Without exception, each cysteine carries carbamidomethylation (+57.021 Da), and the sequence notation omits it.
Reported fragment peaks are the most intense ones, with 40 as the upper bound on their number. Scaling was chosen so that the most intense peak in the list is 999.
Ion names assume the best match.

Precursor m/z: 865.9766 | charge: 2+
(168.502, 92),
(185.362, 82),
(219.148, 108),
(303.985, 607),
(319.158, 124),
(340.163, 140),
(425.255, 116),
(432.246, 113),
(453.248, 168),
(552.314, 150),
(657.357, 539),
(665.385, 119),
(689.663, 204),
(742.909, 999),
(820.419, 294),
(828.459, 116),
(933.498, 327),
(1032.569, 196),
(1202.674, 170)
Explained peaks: y3 +GDK 319.16 | y4 +I 432.25 | y6 +PQ 657.36 | y7 +Y 820.42 | y8 +L 933.50 | y9 +V 1032.57 | y11 +GL 1202.67 | y14^2+ +PGQ 742.91 | a2 219.15 | PGQG internal 340.16 | PGQGL internal 453.25 | PGQGLV internal 552.31
Interpretation: FVPGQGLVLYPQIGDK
ID confidence: 99%
Modifications: none | Calculated mass: 1729.9403 Da | Mass error: -1.0 ppm | Share of listed intensity explained: 71% | Precursor neutral mass: 1729.939 Da

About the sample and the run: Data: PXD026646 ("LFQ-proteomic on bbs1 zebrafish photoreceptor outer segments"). Biological source: Danio rerio. Enzyme: trypsin. Instrument used: Q Exactive HF. Fragmentation used: HCD.